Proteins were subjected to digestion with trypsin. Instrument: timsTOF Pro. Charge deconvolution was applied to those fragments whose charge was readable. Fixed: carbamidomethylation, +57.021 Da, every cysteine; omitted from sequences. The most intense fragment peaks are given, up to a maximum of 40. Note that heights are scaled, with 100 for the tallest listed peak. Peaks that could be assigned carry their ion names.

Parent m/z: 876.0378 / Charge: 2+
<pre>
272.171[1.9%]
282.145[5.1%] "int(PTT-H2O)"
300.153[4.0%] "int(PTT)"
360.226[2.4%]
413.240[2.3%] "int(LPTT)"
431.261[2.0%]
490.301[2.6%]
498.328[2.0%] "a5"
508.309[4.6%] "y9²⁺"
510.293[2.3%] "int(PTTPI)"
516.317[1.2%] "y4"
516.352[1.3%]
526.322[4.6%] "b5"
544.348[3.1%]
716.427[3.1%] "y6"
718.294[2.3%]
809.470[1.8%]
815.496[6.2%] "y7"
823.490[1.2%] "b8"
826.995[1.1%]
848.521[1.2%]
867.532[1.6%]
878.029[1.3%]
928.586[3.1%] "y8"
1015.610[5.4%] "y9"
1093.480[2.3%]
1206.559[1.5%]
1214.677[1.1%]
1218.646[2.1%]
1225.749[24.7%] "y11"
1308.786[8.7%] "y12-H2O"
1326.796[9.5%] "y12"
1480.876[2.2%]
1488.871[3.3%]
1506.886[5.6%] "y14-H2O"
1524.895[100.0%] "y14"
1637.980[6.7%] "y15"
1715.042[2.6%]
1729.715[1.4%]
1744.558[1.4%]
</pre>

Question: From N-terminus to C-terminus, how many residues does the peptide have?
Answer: 16 residues long.

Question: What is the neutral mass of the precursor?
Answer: 1750.061 Da, obtained as 2 × (m/z − 1.00728).

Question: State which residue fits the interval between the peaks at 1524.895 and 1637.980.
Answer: The match is leucine or isoleucine (L/I): gap 113.085, residue mass 113.084.

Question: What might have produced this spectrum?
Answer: {"ILPTTPISLVSLIVER": 0.99}

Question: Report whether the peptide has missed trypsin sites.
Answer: The peptide contains none.